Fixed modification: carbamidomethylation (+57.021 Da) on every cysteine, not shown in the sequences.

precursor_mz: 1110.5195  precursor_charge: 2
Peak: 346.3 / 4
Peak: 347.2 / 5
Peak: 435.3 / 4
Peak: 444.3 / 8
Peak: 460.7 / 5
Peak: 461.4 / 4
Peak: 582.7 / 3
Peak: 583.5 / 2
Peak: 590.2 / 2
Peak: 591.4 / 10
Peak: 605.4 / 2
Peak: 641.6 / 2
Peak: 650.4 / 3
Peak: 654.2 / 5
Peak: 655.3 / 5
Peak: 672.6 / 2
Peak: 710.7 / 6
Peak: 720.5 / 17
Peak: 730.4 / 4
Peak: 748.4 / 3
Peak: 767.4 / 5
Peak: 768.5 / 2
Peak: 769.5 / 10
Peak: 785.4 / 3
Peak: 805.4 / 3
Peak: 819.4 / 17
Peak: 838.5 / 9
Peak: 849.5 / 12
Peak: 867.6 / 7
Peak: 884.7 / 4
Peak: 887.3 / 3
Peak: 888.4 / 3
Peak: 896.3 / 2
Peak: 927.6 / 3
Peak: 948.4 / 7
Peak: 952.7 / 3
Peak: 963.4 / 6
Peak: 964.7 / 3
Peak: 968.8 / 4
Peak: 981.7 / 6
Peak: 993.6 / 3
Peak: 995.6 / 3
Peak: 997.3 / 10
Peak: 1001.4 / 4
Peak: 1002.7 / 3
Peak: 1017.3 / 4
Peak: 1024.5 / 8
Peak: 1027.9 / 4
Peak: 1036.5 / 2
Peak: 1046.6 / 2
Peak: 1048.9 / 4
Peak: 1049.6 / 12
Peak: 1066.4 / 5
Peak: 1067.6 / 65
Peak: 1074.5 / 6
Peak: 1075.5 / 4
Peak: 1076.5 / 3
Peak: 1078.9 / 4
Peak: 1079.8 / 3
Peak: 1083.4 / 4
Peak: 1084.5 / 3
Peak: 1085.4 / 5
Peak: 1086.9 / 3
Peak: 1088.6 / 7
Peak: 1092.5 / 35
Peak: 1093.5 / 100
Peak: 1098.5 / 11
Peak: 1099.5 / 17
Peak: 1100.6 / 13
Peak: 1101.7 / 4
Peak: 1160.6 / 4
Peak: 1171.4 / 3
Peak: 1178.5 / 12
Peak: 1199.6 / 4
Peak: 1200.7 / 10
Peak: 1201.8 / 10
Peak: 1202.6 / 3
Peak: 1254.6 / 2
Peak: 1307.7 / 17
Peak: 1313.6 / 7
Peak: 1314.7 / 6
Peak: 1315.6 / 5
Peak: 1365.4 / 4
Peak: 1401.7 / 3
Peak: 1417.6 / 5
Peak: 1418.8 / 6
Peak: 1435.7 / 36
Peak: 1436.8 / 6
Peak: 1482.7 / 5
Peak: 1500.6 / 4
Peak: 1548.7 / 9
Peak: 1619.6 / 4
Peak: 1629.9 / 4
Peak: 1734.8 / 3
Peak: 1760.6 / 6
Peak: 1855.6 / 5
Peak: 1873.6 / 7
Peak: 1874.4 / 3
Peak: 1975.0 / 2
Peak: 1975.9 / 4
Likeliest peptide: EELNDAIQEETEVEMLTAR, 99%
Elemental formula: C91H150N24O38S
Calculated mass: 2219.0264 Da
Intensity explained: 27%
Taxon: Saccharomyces cerevisiae
Measured neutral mass: 2219.024 Da
Stretches of unproven order: E1-N4, D5-A6, A18-R19
Interpreted peaks: 347.2 -> y3, 591.4 -> y5, 720.5 -> y6, 767.4 -> b7-18, 785.4 -> b7, 819.4 -> y7, 896.3 -> b8-17, 948.4 -> y8, 1024.5 -> b9-18, 1049.6 -> y9, 1160.6 -> y10-18, 1171.4 -> b10, 1178.5 -> y10, 1254.6 -> b11-18, 1307.7 -> y11, 1401.7 -> b12, 1417.6 -> y12-18, 1435.7 -> y12, 1436.8 -> y12 iso1, 1482.7 -> b13-18, 1500.6 -> b13, 1548.7 -> y13, 1734.8 -> y15, 1760.6 -> b15, 1975.0 -> b17

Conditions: The sample is from Saccharomyces cerevisiae. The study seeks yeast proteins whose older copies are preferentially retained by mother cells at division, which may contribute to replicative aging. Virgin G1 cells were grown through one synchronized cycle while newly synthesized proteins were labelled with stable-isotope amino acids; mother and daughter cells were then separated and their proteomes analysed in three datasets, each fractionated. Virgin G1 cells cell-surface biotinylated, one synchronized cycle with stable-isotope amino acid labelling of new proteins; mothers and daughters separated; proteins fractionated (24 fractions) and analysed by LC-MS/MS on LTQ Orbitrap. Proteins were subjected to digestion with trypsin. The peptides were measured on LTQ Orbitrap. Expect fragment mass errors of up to 0.5 m/z.